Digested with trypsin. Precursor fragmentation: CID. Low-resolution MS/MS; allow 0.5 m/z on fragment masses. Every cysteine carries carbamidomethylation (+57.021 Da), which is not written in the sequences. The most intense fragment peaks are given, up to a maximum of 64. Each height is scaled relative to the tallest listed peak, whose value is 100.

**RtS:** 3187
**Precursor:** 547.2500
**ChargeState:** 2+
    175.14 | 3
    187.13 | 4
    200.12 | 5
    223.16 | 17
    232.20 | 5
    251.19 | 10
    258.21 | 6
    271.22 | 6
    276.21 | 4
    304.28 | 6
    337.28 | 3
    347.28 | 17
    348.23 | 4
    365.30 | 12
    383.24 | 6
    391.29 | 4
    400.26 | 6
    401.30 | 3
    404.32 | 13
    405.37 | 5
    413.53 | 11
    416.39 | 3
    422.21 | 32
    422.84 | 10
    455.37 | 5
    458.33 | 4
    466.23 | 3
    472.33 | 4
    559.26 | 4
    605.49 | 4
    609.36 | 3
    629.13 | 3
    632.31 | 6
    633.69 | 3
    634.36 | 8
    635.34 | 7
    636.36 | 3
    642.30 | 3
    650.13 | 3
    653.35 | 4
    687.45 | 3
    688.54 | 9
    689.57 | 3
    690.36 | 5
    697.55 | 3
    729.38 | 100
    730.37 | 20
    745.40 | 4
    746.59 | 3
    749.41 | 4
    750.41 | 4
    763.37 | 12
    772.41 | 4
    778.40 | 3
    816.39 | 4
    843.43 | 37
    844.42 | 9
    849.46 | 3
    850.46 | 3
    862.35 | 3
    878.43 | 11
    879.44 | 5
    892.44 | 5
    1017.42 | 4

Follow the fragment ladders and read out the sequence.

A neutral mass of 1092.485 Da follows from the precursor at m/z 547.2500 with charge 2+.

y ladder as read from the C-terminus, with water plus a proton (19.018) as the base:
y1 175.14: +156.12 = R
y2 232.20: +57.06 = G
y3 347.28: +115.08 = D
y4 404.32: +57.04 = G
y6 632.31: +227.99 = maybe D + L/I, or E + V, or M + P, or N + N; order not shown
y7 729.38: +97.07 = P
y8 843.43: +114.05 = N
Interval from the last y ion to the full peptide (MH+): 250.06 = maybe H + L/I, or S + Y; order not shown

b fragments, read from the N-terminus, starting with one proton (1.007):
b2 251.19: +250.18 = maybe H + L/I, or S + Y; order not shown
b ion 690.36: +439.17 = an unresolved gap
b ion 862.35: +171.99 = maybe A + T, or D + G; order not shown
Between the last b ion and the whole peptide (MH+ - H2O): 213.13 = maybe G + R, or N + V; order not shown

Reading, N- to C-terminus: [gap 250.18]NP[gap 227.99]GDGR (unresolved stretches are given as masses).

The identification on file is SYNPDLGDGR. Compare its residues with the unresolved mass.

SY accounts for the 250.18 gap (calc. 250.095).
DL accounts for the 227.99 gap (calc. 228.111).
The whole peptide comes to 1092.484 Da, against 1092.485 measured.

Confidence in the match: 99%
Fragment ions:
y1: 175.14
a2: 223.16
y2: 232.20
b2: 251.19
a3: 337.28
y3: 347.28
b3 or y7^2+: 365.30
y4: 404.32
y4 isotope: 405.37
y8-18^2+: 413.53
y8^2+: 422.21
b5-18: 559.26
y6: 632.31
b6: 690.36
y7: 729.38
y8: 843.43
b8: 862.35